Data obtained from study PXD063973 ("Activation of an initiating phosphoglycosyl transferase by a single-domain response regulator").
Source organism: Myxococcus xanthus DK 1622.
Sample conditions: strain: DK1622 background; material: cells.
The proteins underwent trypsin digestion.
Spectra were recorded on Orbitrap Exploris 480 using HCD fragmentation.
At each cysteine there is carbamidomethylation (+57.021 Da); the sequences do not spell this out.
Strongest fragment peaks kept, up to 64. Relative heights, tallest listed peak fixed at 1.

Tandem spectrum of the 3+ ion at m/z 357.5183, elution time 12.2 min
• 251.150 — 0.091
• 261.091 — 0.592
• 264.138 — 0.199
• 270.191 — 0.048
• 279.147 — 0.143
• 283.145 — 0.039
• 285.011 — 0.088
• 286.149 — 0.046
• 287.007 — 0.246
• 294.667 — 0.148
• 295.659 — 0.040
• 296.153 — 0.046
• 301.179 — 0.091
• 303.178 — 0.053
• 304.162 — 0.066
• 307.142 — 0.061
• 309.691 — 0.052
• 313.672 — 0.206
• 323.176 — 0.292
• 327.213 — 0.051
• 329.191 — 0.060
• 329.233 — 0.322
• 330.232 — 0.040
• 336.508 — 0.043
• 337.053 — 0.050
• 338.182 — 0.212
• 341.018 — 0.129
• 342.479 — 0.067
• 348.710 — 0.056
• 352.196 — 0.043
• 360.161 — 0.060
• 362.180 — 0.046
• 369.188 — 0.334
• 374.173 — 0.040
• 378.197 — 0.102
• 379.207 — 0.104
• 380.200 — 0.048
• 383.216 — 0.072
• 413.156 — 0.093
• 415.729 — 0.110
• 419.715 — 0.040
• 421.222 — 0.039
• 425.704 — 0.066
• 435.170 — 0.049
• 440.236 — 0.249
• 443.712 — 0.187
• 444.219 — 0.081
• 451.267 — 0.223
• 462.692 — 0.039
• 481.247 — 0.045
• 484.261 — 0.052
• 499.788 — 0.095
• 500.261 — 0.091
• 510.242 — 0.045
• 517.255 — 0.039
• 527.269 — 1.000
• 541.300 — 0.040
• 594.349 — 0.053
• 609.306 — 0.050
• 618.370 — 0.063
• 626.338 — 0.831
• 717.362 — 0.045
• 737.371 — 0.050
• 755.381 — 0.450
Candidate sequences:
* ALMEVSGHAR (confidence 99%)
PTMs: none | Chemical formula: C44H75N15O14S | Precursor error: -0.7 ppm | Matched intensity: 53% | Source protein: Polyketide synthase type I (MXAN_4529, Q1D3S6) | Residues: 1341-1350 | Taxon: Myxococcus xanthus
Peaks accounted for: 527.27 -> y5 | 626.34 -> y6 | 261.09 -> int ME | 755.38 -> y7 | 369.19 -> y7-H2O^2 | 440.24 -> y4 | 313.67 -> y6^2 | 264.14 -> y5^2 | 443.71 -> y8^2 | 378.20 -> y7^2 | 500.26 -> y9^2 | 383.22 -> y3 | 360.16 -> int MEV | 609.31 -> y6-NH3 | 737.37 -> y7-H2O | 510.24 -> y5-NH3 | 374.17 -> int LME